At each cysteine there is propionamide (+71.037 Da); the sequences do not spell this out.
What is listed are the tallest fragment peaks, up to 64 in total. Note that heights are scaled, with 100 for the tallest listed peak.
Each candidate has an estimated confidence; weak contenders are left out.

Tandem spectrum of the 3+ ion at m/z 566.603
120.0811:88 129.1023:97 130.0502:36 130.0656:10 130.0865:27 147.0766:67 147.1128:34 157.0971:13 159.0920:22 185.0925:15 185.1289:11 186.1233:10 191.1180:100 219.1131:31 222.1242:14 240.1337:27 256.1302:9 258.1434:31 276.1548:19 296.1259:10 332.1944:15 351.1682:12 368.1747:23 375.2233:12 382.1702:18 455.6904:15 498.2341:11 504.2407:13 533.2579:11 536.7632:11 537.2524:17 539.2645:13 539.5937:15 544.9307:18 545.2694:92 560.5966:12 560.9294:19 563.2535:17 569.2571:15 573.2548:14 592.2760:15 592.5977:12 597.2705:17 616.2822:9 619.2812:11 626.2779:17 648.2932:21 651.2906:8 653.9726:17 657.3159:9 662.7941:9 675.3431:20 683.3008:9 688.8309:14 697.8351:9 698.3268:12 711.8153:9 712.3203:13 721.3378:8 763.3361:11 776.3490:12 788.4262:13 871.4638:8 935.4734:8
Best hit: [Gln->pyro-Glu]-QKEQEHM[Oxidation]INWVEK
Estimated probability: 0.99
Molecular formula: C74H112N20O24S
Share of listed intensity explained: 47%
Bond coverage: 10 of 12
Species: Bos taurus
Interpreted peaks: {"129.1023": "y1-H2O", "130.0656": "y2-NH3 2+", "130.0865": "y1-NH3", "147.1128": "y1", "159.0920": "imm. W", "185.0925": "b3 2+", "222.1242": "b2-H2O", "240.1337": "b2", "258.1434": "y2-H2O", "276.1548": "y2", "351.1682": "b3-H2O", "375.2233": "y3", "382.1702": "b6 2+", "455.6904": "b7 2+", "536.7632": "y8 2+", "545.2694": "prec-CH4SO 3+", "560.5966": "prec-H2O 3+", "560.9294": "prec-NH3 3+", "569.2571": "b9 2+", "592.2760": "y9-H2O 2+", "626.2779": "b5", "675.3431": "y5", "711.8153": "b11 2+", "712.3203": "b11 2+ M+1", "763.3361": "b6", "776.3490": "b12 2+", "788.4262": "y6", "871.4638": "y7-CH4SO", "935.4734": "y7"}

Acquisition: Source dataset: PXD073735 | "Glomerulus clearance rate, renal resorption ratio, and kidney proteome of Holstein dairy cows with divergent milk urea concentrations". The analysed material came from Bos taurus. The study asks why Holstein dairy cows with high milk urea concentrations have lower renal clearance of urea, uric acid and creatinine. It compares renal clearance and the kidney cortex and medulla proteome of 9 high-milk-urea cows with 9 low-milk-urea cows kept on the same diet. Sample conditions: strain: German Holstein; material: kidney cortex and medulla; medium: total mixed ration, 15% crude protein. Digestion protease: trypsin. The instrument was Q Exactive HF.